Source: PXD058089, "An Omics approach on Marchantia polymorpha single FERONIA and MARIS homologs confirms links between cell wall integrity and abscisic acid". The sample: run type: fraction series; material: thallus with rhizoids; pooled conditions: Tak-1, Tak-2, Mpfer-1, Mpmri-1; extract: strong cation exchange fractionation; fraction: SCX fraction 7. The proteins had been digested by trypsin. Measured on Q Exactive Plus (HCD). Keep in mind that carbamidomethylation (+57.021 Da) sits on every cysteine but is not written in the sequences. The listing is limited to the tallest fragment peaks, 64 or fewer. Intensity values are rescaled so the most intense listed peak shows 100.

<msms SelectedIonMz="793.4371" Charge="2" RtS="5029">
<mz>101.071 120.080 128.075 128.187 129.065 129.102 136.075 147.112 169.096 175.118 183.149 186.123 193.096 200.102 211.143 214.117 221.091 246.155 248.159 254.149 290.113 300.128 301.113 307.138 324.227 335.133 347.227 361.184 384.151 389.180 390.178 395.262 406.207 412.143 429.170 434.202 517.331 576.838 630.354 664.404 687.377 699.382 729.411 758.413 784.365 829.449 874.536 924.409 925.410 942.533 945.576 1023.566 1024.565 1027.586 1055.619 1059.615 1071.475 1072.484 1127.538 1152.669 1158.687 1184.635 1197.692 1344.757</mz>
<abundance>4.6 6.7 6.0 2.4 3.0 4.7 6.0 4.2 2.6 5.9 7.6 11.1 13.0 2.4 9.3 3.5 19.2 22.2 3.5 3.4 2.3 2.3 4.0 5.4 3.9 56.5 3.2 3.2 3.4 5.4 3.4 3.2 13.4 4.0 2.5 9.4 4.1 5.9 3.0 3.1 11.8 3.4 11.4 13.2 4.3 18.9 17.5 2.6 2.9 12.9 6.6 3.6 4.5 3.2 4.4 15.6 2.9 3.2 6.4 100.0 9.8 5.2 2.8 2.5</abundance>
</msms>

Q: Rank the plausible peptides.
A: GYNVPIIAAGGIVDAR 0.99

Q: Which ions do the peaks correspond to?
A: {"y12": 1152.669, "b3": 335.133, "y2": 246.155, "b2": 221.091, "y9": 829.449, "a4": 406.207, "y8": 758.413, "a2": 193.096, "y10": 942.533, "y7": 687.377, "internal-NV-CO": 186.123, "b4": 434.202, "internal-PI": 211.143, "internal-PI-CO": 183.149, "imm Y": 136.075, "y12++": 576.838, "y1": 175.118, "a3": 307.138, "internal-AG-CO": 101.071, "y11": 1055.619, "internal-PII": 324.227, "internal-NV": 214.117, "y3": 361.184, "internal-PIIA": 395.262, "internal-AG": 129.065, "y6": 630.354, "internal-AAG": 200.102}

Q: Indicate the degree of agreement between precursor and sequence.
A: The error is -1.7 ppm, given a calculated m/z of 793.4385.